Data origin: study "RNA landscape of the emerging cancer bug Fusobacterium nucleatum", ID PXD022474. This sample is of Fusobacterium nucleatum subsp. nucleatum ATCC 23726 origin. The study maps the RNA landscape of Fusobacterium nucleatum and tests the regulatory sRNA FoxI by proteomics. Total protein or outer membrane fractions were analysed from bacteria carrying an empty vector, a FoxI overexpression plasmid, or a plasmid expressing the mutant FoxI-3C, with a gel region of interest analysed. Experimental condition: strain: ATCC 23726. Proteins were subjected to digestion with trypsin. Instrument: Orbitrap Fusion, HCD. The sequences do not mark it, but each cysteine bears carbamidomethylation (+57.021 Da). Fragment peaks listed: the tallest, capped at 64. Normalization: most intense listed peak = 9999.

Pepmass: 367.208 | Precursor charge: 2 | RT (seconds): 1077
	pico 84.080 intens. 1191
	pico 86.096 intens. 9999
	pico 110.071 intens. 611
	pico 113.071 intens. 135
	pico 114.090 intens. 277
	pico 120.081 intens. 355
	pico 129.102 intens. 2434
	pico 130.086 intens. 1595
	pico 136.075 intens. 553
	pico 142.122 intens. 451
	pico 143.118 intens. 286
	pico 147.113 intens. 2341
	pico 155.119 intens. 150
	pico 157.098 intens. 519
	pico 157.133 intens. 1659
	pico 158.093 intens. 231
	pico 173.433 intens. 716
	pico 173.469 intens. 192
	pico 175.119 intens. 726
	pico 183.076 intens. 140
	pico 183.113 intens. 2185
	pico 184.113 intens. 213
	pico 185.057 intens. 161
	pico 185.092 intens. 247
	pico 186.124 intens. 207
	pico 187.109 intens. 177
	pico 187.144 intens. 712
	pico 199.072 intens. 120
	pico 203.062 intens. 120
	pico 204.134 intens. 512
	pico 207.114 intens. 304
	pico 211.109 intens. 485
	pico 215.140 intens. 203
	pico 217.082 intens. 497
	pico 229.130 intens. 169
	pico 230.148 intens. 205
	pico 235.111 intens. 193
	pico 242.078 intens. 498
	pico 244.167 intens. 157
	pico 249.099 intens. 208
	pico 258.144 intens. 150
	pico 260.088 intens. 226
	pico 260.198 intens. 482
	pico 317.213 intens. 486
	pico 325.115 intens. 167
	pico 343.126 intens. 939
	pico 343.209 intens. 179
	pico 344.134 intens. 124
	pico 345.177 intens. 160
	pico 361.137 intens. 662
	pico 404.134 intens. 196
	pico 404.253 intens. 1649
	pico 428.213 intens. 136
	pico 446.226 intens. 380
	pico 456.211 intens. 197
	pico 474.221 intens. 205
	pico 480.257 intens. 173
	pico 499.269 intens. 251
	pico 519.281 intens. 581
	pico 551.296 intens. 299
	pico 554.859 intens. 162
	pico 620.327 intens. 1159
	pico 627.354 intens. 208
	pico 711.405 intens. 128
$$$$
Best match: ITDSGIK, 50% or ITDSGLK, 50%
Explained peaks under the best match:
y1	147.11
y2	260.20
y4	404.25
y5	519.28
y6	620.33
b2	215.14
b5	474.22
y1-H2O	129.10
y1-NH3	130.09
b5-H2O	456.21
a2	187.14
a5	446.23
int(TD-H2O)	199.07
int(TD)	217.08
int(DSG-H2O)	242.08
int(SGI)	258.14
int(DSG)	260.09
int(TDSG)	361.14
imm. K-NH3	84.08
imm. L/I	86.10